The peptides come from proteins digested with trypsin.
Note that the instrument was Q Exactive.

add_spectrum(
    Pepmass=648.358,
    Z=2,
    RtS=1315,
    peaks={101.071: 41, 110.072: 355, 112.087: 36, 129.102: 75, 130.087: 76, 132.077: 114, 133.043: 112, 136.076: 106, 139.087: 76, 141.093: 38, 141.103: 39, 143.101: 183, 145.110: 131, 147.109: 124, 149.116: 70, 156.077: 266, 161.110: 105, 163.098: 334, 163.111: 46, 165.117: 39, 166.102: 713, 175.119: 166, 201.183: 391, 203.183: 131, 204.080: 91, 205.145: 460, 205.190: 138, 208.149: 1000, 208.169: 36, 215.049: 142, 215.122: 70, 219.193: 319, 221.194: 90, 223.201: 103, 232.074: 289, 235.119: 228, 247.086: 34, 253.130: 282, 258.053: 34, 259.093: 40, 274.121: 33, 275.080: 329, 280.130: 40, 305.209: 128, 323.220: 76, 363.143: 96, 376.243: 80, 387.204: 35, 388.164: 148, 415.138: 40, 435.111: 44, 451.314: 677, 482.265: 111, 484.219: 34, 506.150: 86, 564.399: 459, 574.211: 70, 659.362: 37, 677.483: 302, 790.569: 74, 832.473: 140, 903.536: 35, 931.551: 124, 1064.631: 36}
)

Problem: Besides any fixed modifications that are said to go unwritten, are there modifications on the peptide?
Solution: Yes, modified as follows: carbamidomethylation on C2, carbamidomethylation on C4 and an iTRAQ 8-plex tag on K8.

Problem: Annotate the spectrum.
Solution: 133.043 is immonium C(cam), 204.080 is a(2), 232.074 is b(2), 305.209 is intact tag, 451.314 is y(1), 506.150 is b(4), 564.399 is y(2), 677.483 is y(3), 790.569 is y(4), 1064.631 is y(6)

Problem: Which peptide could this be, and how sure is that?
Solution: AC(cam)NC(cam)LLLK(itraq8)
Est. probability: 0.99
Other contenders: n/a

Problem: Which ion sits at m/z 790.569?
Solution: m/z 790.569 is due to y(4), that is, the last 4 residues (LLLK), charge 1+.